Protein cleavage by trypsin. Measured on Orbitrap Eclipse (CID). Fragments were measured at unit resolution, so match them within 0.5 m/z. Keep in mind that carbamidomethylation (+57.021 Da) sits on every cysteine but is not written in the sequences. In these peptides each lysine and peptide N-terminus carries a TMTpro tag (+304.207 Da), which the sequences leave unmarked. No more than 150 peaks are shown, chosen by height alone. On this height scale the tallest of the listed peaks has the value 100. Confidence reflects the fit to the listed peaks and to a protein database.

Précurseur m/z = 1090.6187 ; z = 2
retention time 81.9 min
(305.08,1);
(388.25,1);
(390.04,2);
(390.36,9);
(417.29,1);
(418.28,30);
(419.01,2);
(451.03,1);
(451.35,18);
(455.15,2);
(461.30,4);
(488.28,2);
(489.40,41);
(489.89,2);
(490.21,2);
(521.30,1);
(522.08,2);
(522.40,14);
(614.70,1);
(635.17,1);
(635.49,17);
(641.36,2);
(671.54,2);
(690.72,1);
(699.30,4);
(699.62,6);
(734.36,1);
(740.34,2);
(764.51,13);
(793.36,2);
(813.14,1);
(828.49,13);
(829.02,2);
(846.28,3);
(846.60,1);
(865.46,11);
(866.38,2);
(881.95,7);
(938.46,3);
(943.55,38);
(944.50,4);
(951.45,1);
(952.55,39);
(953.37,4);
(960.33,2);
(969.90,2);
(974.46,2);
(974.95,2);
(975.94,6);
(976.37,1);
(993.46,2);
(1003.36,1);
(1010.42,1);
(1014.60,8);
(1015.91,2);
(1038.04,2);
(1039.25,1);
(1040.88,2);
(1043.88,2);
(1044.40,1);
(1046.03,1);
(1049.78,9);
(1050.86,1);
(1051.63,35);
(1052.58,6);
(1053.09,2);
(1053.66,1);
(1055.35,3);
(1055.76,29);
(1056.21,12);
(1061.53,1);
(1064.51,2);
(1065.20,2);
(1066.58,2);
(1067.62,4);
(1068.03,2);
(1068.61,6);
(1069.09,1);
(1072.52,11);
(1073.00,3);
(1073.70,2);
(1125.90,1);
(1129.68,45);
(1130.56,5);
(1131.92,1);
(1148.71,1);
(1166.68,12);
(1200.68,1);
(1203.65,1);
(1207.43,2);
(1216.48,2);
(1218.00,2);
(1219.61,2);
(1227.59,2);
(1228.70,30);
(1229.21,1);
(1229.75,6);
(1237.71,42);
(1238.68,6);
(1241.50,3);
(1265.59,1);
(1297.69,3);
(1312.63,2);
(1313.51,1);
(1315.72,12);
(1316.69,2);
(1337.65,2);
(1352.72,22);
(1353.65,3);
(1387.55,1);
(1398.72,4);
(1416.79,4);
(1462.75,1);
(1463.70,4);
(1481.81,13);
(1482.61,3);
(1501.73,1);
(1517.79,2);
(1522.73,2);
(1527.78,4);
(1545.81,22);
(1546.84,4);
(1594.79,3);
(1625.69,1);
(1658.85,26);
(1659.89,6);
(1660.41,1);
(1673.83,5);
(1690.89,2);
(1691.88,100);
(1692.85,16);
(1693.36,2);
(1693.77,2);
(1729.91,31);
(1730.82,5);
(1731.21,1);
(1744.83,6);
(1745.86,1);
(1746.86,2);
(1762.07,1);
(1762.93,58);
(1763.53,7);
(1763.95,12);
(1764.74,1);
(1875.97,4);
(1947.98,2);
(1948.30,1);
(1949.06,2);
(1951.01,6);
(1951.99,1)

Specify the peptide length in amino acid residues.
15 residues in total.

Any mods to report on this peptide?
No, nothing to report.

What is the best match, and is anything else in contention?
IAPLEDADVSTELAK [firm]

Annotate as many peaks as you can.
451.35 y1+; 522.40 y2+; 635.49 y3+; 764.51 y4+; 865.46 y5+; 952.55 y6+; 1051.63 y7+; 1166.68 y8+; 1237.71 y9+; 1352.72 y10+; 1481.81 y11+; 1594.79 y12+; 1691.88 y13+; 1762.93 y14+; 881.95 y14++; 418.28 b1+; 489.40 b2+; 699.62 b4+; 828.49 b5+; 943.55 b6+; 1014.60 b7+; 1129.68 b8+; 1228.70 b9+; 1315.72 b10+; 1416.79 b11+; 1545.81 b12+; 1658.85 b13+; 1729.91 b14+; 1219.61 y9-H2O+; 1463.70 y11-H2O+; 1673.83 y13-H2O+; 1297.69 b10-H2O+; 1398.72 b11-H2O+; 1527.78 b12-H2O+; 390.36 a1+; 461.30 a2+; 671.54 a4+; 866.38 y5+ isotope; 944.50 b6+ isotope; 953.37 y6+ isotope; 1052.58 y7+ isotope; 1130.56 b8+ isotope; 1238.68 y9+ isotope; 1316.69 b10+ isotope; 1353.65 y10+ isotope; 1482.61 y11+ isotope; 1546.84 b12+ isotope; 1659.89 b13+ isotope; 1692.85 y13+ isotope; 1730.82 b14+ isotope